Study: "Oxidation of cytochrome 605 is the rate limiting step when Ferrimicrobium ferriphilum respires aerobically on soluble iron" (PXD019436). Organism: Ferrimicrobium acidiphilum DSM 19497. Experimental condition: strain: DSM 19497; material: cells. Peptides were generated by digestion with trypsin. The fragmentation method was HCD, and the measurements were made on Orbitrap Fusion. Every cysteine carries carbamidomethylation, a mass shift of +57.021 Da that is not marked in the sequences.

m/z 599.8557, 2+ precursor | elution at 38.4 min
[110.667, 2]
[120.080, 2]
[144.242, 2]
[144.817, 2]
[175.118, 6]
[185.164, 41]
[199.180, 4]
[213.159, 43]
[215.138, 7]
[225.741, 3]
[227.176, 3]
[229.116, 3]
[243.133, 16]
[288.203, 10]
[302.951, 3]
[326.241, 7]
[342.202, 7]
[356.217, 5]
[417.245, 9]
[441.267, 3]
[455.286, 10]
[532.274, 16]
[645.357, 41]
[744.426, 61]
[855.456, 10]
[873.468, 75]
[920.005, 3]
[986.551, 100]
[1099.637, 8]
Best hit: VLLEVIDEIR (very strong, 99%)
PTMs: none | Theoretical neutral mass: 1197.6969 Da | Intensity explained: 96% | Neutral mass: 1197.697 Da | Peptide ends: one end was not made by the enzyme | Stretches of unproven order: none
Fragment ions:
[110.667, 2] "?"
[120.080, 2] "?"
[144.242, 2] "?"
[144.817, 2] "?"
[175.118, 6] "y1+"
[185.164, 41] "a2+"
[199.180, 4] "internal LL-CO"
[213.159, 43] "b2+"
[215.138, 7] "internal LE-CO"
[225.741, 3] "?"
[227.176, 3] "internal LL"
[229.116, 3] "internal EV"
[243.133, 16] "internal LE"
[288.203, 10] "y2+"
[302.951, 3] "?"
[326.241, 7] "b3+"
[342.202, 7] "internal LEV"
[356.217, 5] "internal LLE"
[417.245, 9] "y3+"
[441.267, 3] "?"
[455.286, 10] "b4+"
[532.274, 16] "y4+"
[645.357, 41] "y5+"
[744.426, 61] "y6+"
[855.456, 10] "y7-H2O+"
[873.468, 75] "y7+"
[920.005, 3] "?"
[986.551, 100] "y8+"
[1099.637, 8] "y9+"